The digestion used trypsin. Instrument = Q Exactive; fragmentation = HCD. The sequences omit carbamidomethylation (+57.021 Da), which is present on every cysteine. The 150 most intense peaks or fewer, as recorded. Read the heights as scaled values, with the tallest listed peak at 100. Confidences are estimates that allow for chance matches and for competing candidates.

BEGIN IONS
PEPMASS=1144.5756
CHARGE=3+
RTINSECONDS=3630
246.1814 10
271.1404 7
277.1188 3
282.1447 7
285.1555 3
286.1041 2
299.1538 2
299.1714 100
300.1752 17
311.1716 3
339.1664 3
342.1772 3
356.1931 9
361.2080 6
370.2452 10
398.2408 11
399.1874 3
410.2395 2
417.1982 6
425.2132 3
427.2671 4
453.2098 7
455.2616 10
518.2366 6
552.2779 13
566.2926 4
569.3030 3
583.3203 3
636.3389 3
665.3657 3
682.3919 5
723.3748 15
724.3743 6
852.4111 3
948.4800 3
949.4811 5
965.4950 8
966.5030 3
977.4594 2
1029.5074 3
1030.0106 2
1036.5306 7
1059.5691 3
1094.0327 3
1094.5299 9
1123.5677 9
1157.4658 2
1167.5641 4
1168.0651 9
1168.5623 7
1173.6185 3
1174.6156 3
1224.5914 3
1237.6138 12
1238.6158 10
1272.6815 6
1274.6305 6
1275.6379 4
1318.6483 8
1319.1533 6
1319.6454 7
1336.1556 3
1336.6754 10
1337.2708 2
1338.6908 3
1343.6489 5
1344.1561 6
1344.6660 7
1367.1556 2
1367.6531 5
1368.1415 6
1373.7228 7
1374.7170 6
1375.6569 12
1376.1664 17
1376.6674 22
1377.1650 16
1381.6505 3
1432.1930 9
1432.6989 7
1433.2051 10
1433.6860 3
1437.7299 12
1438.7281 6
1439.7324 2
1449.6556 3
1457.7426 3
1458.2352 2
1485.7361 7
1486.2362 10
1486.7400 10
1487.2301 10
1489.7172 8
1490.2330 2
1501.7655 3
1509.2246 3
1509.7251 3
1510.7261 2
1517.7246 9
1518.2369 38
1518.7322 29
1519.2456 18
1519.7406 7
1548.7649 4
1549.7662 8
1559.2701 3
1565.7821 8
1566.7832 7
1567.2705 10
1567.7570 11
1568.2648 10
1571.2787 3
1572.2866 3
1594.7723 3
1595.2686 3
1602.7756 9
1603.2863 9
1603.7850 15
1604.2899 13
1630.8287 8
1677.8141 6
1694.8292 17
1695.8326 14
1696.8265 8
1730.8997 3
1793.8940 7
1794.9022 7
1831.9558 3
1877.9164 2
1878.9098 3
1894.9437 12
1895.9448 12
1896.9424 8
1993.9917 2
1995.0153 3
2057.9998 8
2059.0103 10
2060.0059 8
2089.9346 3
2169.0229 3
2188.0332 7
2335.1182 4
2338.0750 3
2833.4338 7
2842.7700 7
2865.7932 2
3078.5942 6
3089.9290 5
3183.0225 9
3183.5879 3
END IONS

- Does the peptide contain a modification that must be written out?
  Yes, specifically oxidation on M27.

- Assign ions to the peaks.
  246.18 = y2 +VK | 361.21 = y3 +D | 636.34 = y5 +M[Oxidation]K | 723.37 = y6 +S | 852.41 = y7 +E | 965.50 = y8 +L | 1036.53 = y9 +A | 1123.57 = y10 +S | 1237.61 = y11 +N | 1336.68 = y12 +V | 1437.73 = y13 +T | 1565.78 = y14 +Q | 1694.83 = y15 +E | 1793.89 = y16 +V | 1894.94 = y17 +T | 2058.00 = y18 +Y | 1029.51 = y18++ | 1094.03 = y19++ +E | 1167.56 = y20++ +F | 1274.63 = y22++ +TL | 1375.66 = y24++ +DS | 1432.19 = y25++ +I | 1517.72 = y27++ +GN | 1602.78 = y29++ +AV | 299.17 = b3 +VQA | 398.24 = b4 +V | 455.26 = b5 +G | 569.30 = b6 +N | 682.39 = b7 +I | 948.48 = y8-NH3 | 1059.57 = y10-CH4SO | 1173.62 = y11-CH4SO | 1272.68 = y12-CH4SO | 1373.72 = y13-CH4SO | 1548.76 = y14-NH3 | 1630.83 = y15-CH4SO | 1677.81 = y15-NH3 | 1877.92 = y17-NH3 | 2169.02 = y19-H2O | 1367.16 = y24-NH3++ | 1485.74 = y27-CH4SO++ | 1509.22 = y27-NH3++ | 282.14 = b3-NH3 | 552.28 = b6-NH3 | 665.37 = b7-NH3 | 370.25 = a4 | 427.27 = a5 | 271.14 = int. VGN | 277.12 = int. FE | 285.16 = int. GNI | 342.18 = int. AVGN | 356.19 = int. QAVG | 417.20 = int. IDST | 300.18 = b3 iso1 | 724.37 = y6 iso1 | 966.50 = y8 iso1 | 1030.01 = y18++ iso1 | 1168.07 = y20++ iso1 | 1168.56 = y20++ iso2 | 1174.62 = y11-CH4SO iso1 | 1238.62 = y11 iso1 | 1367.65 = y24-NH3++ iso1 | 1374.72 = y13-CH4SO iso1 | 1376.17 = y24++ iso1 | 1376.67 = y24++ iso2 | 1377.17 = y24++ iso3 | 1432.70 = y25++ iso1 | 1433.21 = y25++ iso2 | 1438.73 = y13 iso1 | 1439.73 = y13 iso2 | 1486.24 = y27-CH4SO++ iso1 | 1486.74 = y27-CH4SO++ iso2 | 1487.23 = y27-CH4SO++ iso3 | 1509.73 = y27-NH3++ iso1 | 1566.78 = y14 iso1 | 1603.29 = y29++ iso1 | 1603.79 = y29++ iso2 | 1604.29 = y29++ iso3 | 1695.83 = y15 iso1 | 1696.83 = y15 iso2 | 1794.90 = y16 iso1 | 1878.91 = y17-NH3 iso1 | 1895.94 = y17 iso1 | 1896.94 = y17 iso2 | 2059.01 = y18 iso1 | 2060.01 = y18 iso2

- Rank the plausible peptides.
  VQAVGNIDSTLFEYTVEQTVNSALESM[Oxidation]KDVK [confident, 99%]

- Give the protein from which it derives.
  Neutral ceramidase (COPRO5265_1503, B5Y681, Coprothermobacter proteolyticus), residues 109 to 139.